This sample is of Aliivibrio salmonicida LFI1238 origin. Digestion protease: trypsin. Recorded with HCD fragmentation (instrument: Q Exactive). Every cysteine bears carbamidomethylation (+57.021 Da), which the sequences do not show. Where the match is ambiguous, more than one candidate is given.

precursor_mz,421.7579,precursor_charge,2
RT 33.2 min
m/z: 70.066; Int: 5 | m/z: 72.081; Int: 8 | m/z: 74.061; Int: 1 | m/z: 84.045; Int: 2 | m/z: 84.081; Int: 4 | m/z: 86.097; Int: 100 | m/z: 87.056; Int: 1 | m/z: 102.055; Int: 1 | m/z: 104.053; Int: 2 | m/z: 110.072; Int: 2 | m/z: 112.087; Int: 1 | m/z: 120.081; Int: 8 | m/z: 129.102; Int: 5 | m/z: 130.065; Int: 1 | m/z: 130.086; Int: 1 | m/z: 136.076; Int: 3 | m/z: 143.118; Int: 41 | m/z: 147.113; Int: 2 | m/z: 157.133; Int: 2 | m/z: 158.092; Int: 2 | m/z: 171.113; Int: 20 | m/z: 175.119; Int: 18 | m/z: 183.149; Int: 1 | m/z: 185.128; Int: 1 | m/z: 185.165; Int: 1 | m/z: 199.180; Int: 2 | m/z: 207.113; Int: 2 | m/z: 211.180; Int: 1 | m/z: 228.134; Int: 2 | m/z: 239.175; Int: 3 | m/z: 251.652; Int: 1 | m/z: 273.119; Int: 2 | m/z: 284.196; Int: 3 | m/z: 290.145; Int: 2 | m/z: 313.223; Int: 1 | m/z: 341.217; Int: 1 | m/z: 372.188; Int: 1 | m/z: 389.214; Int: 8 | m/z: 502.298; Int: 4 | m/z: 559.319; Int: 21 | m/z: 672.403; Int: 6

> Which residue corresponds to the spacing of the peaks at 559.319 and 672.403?
Gap 113.084: leucine or isoleucine (L/I), residue mass 113.084.

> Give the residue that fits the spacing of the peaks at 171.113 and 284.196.
Peak-to-peak difference 113.083; matches leucine or isoleucine (L/I), residue mass 113.084.

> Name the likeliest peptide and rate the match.
  GLLGIVDR	0.99

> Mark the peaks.
72.08 imm V, 86.10 imm L/I, 112.09 imm R-NH3, 143.12 a(2)+, 158.09 y(1)-NH3+, 171.11 b(2)+, 175.12 y(1)+, 251.65 y(4)++, 273.12 y(2)-NH3+, 284.20 b(3)+, 290.15 y(2)+, 313.22 a(4)+, 341.22 b(4)+, 372.19 y(3)-NH3+, 389.21 y(3)+, 502.30 y(4)+, 559.32 y(5)+, 672.40 y(6)+

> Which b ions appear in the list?
b2, b3 and b4.

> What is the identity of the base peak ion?
Ion imm L/I is the peak at m/z 86.097: the immonium ion of leucine or isoleucine.

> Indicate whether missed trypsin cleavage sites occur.
None present.

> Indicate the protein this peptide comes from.
ABC-type glycine betaine transport system,substrate binding domain (VSAL_II0181, B6EQG3), residues 195 to 202.